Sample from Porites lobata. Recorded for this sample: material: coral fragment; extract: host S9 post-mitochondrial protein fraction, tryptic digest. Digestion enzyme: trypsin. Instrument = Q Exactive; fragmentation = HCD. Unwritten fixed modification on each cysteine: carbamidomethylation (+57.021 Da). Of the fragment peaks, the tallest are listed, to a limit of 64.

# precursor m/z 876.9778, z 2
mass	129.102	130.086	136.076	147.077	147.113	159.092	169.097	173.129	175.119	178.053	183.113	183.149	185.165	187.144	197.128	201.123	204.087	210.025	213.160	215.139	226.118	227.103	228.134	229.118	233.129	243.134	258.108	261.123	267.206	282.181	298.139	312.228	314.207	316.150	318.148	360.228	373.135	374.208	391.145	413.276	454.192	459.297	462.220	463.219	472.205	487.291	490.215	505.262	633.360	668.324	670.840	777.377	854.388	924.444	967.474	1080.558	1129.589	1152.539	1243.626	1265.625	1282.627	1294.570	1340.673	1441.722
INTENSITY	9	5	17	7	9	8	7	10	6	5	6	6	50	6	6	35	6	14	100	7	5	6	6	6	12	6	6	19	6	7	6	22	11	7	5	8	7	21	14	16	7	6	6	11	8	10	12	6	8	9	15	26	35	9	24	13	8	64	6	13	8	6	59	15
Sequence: VLVTPYLLGEYTQEK
Match confidence: 99%
Elemental formula: C82H129N17O25
Error: +3.7 ppm
Share of listed intensity explained: 61%
Bonds covered: 10 of 14
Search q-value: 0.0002
Peak assignments: 213.160 = b2 | 1340.673 = y11 | 185.165 = a2 | 854.388 = y7 | 201.123 = internal VT | 967.474 = y8 | 312.228 = b3 | 374.208 = internal PYL | 261.123 = internal PY | 136.076 = Imm-Y | 413.276 = b4 | 670.840 = y11++ | 1441.722 = y12 | 1080.558 = y9 | 233.129 = internal PY-CO | 314.207 = internal LVT | 463.219 = internal LGEY | 173.129 = internal VT-CO | 487.291 = internal PYLL | 668.324 = y5 | 147.113 = y1 | 129.102 = y1-H2O | 505.262 = y4 | 1243.626 = y10 | 183.113 = internal VT-H2O | 258.108 = internal QE | 130.086 = y1-NH3